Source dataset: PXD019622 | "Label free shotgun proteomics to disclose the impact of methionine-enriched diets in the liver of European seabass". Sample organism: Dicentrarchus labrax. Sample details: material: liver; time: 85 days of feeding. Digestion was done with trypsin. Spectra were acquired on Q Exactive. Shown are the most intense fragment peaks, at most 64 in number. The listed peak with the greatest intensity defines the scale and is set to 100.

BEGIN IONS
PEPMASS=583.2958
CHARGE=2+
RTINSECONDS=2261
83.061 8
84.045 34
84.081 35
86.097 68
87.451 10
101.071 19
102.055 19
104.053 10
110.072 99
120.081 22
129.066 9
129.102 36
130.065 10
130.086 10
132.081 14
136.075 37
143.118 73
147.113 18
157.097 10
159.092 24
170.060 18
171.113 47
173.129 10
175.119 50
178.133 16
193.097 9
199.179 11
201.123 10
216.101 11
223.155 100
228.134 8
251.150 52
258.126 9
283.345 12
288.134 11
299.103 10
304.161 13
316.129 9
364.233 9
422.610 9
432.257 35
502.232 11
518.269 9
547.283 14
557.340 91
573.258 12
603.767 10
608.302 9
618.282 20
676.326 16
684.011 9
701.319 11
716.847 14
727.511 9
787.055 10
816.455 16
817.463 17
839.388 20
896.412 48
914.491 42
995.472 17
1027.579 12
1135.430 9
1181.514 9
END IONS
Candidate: AVVGYEDGTVR (99%)
Mods: none | Formula: C50H80N14O18 | Precursor mass error: -0.4 ppm | Share of listed intensity explained: 28% | Cleavages seen: 7 of 10 | Protein: Angio-associated migratory cell protein (A0A8C4FDR9) | Residues: 216-226 | Measured neutral mass: 1164.577 Da | Stretches of unproven order: A1-V2, G8-V10
Fragment annotation: imm. E-H2O 84.045, imm. E 102.055, imm. Y 136.075, a2 143.118, b2 171.113, y1 175.119, y4 432.257, y5 547.283, y6 676.326, y7 839.388, y8 896.412, y9 995.472
Likely co-fragmented peptide: HIIEDPATLR [z=2] - b2 251.150, b3 364.233, y5 557.340, b5 608.302, y8 914.491, y9 1027.579